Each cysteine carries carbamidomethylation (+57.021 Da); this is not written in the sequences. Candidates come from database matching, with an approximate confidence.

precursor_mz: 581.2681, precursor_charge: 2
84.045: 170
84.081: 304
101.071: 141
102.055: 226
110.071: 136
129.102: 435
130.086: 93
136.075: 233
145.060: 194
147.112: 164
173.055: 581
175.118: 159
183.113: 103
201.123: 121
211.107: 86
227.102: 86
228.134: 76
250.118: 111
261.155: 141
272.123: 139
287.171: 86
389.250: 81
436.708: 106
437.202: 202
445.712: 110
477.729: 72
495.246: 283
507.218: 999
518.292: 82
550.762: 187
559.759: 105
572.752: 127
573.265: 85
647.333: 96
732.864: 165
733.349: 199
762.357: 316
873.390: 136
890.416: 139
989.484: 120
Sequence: [Carbamyl]-EVQDEEKNK
Assignment confidence: 90%
Lower-ranked matches: -
Formula: C46H76N14O21
Precursor error: -8.0 ppm
Taxon: Homo sapiens
Observed mass: 1160.522 Da
Assignments: immonium E-H2O at 84.045, immonium K-NH3 at 84.081, immonium Q at 101.071, immonium E at 102.055, y_1-H2O at 129.102, y_1-NH3 at 130.086, a_1 at 145.060, y_1 at 147.112, b_1 at 173.055, internal-VQ at 228.134, y_2 at 261.155, b_2 at 272.123, y_3 at 389.250, y_7-H2O^2 at 436.708, y_7-NH3^2 at 437.202, y_7^2 at 445.712, y_8^2 at 495.246, y_4 at 518.292, precursor-NH3^2 at 572.752, y_5 at 647.333, y_6 at 762.357, y_7-NH3 at 873.390, y_7 at 890.416, y_8 at 989.484

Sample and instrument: The biological source of the sample is Homo sapiens. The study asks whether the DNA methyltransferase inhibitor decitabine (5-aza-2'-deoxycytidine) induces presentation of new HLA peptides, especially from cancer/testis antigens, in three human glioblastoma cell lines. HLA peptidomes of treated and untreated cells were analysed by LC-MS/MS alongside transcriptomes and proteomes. Sample conditions: material: glioblastoma cell line cells. Dissociation method: HCD.